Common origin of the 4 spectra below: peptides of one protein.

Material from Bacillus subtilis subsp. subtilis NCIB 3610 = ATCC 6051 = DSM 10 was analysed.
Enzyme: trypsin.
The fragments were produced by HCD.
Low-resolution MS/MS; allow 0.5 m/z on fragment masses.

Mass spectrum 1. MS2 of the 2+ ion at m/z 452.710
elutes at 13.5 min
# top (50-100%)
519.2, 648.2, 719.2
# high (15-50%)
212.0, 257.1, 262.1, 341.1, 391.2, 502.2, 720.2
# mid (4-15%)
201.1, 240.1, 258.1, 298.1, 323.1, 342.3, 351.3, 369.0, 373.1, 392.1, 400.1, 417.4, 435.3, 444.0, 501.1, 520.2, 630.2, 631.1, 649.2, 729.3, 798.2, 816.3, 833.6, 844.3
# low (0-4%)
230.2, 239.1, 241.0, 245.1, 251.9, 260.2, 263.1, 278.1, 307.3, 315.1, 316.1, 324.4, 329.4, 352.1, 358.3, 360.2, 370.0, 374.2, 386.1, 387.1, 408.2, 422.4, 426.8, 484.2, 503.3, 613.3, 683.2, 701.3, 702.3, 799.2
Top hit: ANAEQESR (confident)
Explained peaks: 239.1 b3-H2O | 240.1 b3-NH3 | 245.1 y2-NH3 | 257.1 b3 | 262.1 y2 | 369.0 b4-NH3 | 370.0 b4-NH3+i | 373.1 y3-H2O | 386.1 b4 | 391.2 y3 | 392.1 y3+i | 501.1 y4-H2O | 502.2 y4-NH3 | 503.3 y4-NH3+i | 519.2 y4 | 520.2 y4+i | 630.2 y5-H2O | 631.1 y5-H2O+i | 648.2 y5 | 649.2 y5+i | 701.3 y6-H2O | 719.2 y6 | 720.2 y6+i | 816.3 y7-NH3

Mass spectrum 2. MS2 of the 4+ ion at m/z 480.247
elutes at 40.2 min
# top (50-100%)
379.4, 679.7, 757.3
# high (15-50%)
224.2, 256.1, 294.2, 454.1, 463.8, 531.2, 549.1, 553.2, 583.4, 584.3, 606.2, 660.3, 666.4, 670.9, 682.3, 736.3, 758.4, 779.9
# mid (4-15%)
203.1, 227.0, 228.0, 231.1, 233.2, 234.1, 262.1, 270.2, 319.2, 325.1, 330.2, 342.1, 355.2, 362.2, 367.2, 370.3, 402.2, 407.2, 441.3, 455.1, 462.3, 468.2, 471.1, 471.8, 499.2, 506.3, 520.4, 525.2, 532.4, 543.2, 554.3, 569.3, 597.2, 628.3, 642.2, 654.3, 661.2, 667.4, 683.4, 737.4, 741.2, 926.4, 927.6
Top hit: DSASSIFNGIGKIEHGASK (confident)
Explained peaks: 203.1 b2 | 234.1 y2 | 256.1 b3-H2O | 362.2 y4 | 463.8 y9²⁺ | 499.2 y5 | 525.2 b11²⁺ | 549.1 y11²⁺ or y16³⁺ | 606.2 y12²⁺ | 628.3 y6 | 679.7 y13²⁺ | 736.3 y14²⁺ | 741.2 y7 | 779.9 y15²⁺ | 926.4 y9 | 927.6 y9+i

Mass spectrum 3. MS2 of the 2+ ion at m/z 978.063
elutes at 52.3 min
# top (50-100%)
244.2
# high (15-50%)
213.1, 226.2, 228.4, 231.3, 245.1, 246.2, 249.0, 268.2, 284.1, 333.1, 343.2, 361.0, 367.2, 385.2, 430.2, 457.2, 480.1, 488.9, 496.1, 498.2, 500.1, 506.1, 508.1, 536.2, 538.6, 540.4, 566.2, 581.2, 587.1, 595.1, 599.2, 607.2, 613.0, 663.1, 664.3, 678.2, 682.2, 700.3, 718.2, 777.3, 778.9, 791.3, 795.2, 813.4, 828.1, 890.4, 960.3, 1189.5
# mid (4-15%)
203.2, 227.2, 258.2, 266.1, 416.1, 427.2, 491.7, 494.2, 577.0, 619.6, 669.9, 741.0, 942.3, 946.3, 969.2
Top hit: LTALHAALVNGGAFLYVPK (confident)
Explained peaks: 244.2 y2 | 258.2 a3 | 343.2 y3 | 506.1 y4 | 508.1 a5 | 536.2 b5 | 607.2 b6 | 678.2 b7 | 778.9 y15²⁺ | 791.3 b8 | 890.4 b9 | 969.2 precursor-H2O²⁺ | 1189.5 b13

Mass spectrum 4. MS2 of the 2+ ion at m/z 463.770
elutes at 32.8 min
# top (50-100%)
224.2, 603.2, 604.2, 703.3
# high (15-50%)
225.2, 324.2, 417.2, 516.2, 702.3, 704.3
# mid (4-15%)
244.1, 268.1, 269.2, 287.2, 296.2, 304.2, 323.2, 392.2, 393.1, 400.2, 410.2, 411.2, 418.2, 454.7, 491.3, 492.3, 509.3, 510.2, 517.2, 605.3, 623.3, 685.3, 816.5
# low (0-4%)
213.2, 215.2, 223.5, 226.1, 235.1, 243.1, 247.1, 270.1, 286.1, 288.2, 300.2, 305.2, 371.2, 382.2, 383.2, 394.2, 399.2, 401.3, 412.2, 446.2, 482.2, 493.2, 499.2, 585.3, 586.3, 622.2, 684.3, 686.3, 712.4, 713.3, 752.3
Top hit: [Gln->pyro-Glu]-QLVSVIER (confident)
Explained peaks: 286.1 y2-H2O | 287.2 y2-NH3 | 296.2 a3 | 304.2 y2 | 324.2 b3 | 383.2 a4 | 393.1 b4-H2O | 400.2 y3-NH3 | 411.2 b4 | 412.2 b4+i | 417.2 y3 | 418.2 y3+i | 482.2 a5 | 492.3 b5-H2O | 510.2 b5 | 516.2 y4 | 517.2 y4+i | 585.3 y5-H2O | 586.3 y5-NH3 | 603.2 y5 | 623.3 b6 | 702.3 y6

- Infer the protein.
  Iron-sulfur cluster assembly protein SufD (sufD, O32165).

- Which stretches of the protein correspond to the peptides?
  LTALHAALVNGGAFLYVPK (146-164), DSASSIFNGIGKIEHGASK (325-343), ANAEQESR (344-351), QLVSVIER (427-434).

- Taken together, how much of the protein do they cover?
  12% coverage, from 54 of 437 residues.